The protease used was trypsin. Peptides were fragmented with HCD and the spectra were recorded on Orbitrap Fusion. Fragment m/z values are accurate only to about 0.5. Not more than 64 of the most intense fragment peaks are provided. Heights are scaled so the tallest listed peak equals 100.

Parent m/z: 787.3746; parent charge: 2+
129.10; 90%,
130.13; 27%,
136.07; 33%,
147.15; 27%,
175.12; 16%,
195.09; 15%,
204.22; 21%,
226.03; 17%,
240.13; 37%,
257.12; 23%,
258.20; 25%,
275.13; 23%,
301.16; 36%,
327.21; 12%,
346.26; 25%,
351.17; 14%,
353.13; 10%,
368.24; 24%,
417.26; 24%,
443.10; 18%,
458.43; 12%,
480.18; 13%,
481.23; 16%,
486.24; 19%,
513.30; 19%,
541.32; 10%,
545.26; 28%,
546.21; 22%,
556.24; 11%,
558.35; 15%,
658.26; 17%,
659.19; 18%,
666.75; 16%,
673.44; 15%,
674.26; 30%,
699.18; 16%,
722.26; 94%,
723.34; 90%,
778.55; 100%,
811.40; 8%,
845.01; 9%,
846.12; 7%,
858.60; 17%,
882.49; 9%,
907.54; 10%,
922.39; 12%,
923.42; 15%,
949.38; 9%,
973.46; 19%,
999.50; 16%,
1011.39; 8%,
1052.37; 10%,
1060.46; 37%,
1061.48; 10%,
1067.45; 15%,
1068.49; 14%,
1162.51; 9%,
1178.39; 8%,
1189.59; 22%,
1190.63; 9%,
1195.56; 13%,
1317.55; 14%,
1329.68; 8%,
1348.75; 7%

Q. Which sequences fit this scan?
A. QQQESDLAEQAAAGK (very high)

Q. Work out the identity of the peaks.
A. precursor-H2O++ = 778.55; y1-H2O = 129.10; y11 = 1060.46; b2-NH3 = 240.13; y7 = 674.26; y6 = 545.26; y1 = 147.15; y4 = 346.26; y5 = 417.26; b3-NH3 = 368.24; b2 = 257.12; y3 = 275.13; y12 = 1189.59; y2 = 204.22; a4 = 486.24; y10 = 973.46; y9 = 858.60; b6-NH3 = 699.18; y13 = 1317.55; y11 13C = 1061.48; y12 13C = 1190.63; b9-H2O = 1011.39; b7-H2O = 811.40

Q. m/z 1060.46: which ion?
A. Peak at m/z 1060.46, assigned y11: the last 11 residues (SDLAEQAAAGK), charge 1+.

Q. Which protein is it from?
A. E2F/DP family winged-helix DNA-binding domain-containing protein (e2f5.S, A0A974CKD8), residues 237 to 251.

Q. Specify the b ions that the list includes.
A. b2.